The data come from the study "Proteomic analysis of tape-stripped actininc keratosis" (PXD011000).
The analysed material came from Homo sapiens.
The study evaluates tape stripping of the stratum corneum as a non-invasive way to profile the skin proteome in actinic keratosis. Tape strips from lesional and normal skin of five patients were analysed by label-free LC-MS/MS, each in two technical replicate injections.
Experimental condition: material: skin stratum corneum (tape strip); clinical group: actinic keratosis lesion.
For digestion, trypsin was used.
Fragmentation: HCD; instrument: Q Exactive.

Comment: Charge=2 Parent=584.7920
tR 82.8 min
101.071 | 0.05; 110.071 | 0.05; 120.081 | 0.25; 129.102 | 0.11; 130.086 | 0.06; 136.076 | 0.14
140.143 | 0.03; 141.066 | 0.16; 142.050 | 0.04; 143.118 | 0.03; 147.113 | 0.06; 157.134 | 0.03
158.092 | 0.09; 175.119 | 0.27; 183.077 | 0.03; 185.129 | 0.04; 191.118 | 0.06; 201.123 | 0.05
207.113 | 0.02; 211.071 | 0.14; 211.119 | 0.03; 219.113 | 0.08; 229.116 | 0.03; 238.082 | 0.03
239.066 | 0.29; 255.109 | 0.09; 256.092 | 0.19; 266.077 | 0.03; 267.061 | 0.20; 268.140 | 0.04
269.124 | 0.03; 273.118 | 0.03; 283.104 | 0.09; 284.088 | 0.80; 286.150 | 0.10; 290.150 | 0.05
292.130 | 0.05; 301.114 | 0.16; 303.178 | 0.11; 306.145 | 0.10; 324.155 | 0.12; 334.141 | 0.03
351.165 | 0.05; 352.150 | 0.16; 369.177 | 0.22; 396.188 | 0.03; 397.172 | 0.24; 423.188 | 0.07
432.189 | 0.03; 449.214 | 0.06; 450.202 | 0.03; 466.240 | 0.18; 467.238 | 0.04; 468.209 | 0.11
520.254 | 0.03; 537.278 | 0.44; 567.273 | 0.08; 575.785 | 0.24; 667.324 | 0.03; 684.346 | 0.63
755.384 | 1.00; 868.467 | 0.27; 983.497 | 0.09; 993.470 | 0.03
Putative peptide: [+57.0215]-QDIAFAYQR [80%]
Interpreted peaks: y1 +R 175.12 | y2 +Q 303.18 | y3 +Y 466.24 | y4 +A 537.28 | y5 +F 684.35 | y6 +A 755.38 | y7 +I 868.47 | y8 +D 983.50 | b2 +[+57.0215]-QD 301.11 | y2-NH3 286.15 | y3-NH3 449.21 | y4-NH3 520.25 | y5-NH3 667.32 | b2-H2O 283.10 | b2-NH3 284.09 | b3-H2O 396.19 | b3-NH3 397.17 | b4-NH3 468.21 | a1 158.09 | a2 273.12 | precursor-H2O^2 575.79 | int(IA-CO) 157.13 | int(IA) 185.13 | int(AF-CO) 191.12 | int(AF) 219.11 | int(AFA) 290.15 | int(YQ) 292.13 | imm(Q) 101.07 | imm(F) 120.08 | imm(Y) 136.08